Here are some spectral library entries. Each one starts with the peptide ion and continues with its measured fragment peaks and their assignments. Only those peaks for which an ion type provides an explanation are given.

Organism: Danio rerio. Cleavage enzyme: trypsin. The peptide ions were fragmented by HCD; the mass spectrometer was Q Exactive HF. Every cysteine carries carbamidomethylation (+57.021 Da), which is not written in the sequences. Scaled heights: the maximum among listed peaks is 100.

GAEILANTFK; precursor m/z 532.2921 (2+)
147.113 : 17% "y1" / 230.112 : 13% "a3" / 258.109 : 64% "b3" / 294.181 : 12% "y2" / 371.191 : 21% "b4" / 509.275 : 19% "y4" / 580.308 : 65% "y5" / 693.389 : 100% "y6"
806.475 : 38% "y7"
Posterior probability: 99%

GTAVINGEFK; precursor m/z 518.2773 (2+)
141.066 : 22% "b2-H2O" / 143.118 : 16% "internal AV-CO" / 147.113 : 8% "y1" / 159.077 : 12% "b2" / 171.113 : 9% "internal AV" / 212.103 : 61% "b3-H2O" / 230.113 : 17% "b3" / 294.181 : 21% "y2"
301.114 : 5% "internal NGE" / 301.187 : 16% "a4" / 329.182 : 10% "b4" / 354.189 : 5% "y6++" / 414.196 : 4% "internal INGE" / 423.228 : 4% "y3" / 480.246 : 16% "y4" / 509.274 : 6% "p-H2O++"
577.261 : 6% "y5-NH3" / 594.289 : 49% "y5" / 690.347 : 7% "y6-NH3" / 707.372 : 100% "y6" / 806.441 : 38% "y7" / 877.478 : 34% "y8"
Posterior probability: 99%

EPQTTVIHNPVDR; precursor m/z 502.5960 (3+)
175.119 : 44% "y1" / 209.092 : 92% "b2-H2O" / 337.150 : 77% "b3-H2O" / 369.188 : 97% "y6++" / 425.731 : 29% "y7++" / 475.266 : 36% "y8++" / 486.269 : 100% "y4" / 525.787 : 50% "y9++"
576.315 : 43% "y10++" / 600.312 : 96% "y5" / 631.829 : 77% "y11-NH3++" / 737.369 : 82% "y6" / 850.458 : 36% "y7"
Posterior probability: 99%